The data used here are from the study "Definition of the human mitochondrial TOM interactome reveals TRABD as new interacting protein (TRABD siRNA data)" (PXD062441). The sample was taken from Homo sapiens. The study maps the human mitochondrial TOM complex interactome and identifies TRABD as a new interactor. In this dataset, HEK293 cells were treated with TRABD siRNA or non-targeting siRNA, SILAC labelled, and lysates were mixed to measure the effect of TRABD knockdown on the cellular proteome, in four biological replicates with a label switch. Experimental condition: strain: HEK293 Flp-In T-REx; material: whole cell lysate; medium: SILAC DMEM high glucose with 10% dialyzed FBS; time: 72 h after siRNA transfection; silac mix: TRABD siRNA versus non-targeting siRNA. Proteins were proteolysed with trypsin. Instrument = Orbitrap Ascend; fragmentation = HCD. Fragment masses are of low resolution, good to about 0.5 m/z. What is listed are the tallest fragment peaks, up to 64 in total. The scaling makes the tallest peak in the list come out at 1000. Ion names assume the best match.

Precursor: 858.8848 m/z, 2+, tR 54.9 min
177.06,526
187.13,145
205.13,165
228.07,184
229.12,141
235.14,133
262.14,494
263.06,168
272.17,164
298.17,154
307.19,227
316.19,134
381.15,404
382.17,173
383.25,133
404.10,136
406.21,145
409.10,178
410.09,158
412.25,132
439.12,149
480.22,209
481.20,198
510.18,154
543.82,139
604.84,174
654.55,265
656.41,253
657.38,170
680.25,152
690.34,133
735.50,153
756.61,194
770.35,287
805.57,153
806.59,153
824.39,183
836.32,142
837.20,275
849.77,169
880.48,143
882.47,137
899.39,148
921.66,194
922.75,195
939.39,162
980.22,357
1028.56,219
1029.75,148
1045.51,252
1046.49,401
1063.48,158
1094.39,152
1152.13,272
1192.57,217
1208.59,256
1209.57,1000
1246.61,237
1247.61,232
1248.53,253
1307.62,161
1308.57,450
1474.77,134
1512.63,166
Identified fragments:
mz,ion
404.10,y4
656.41,y6 +HD
770.35,y7 +N
899.39,y8 +Q[Deamidated]
1046.49,y9 +F
1209.57,y10 +Y
1308.57,y11 +V
1512.63,y13 +GF
205.13,b2 +GF
409.10,b4 +GF
316.19,y3-NH3
187.13,b2-H2O
177.06,a2
381.15,a4
480.22,a5
262.14,y2 or b3
849.77,parent-H2O++
Interpretation: GFGFVYFQ[Deamidated]NHDAADK [65%] / GFGFVYFQN[Deamidated]HDAADK [15%]
The fragments leave the site open.
Neutral mass: 1715.755 Da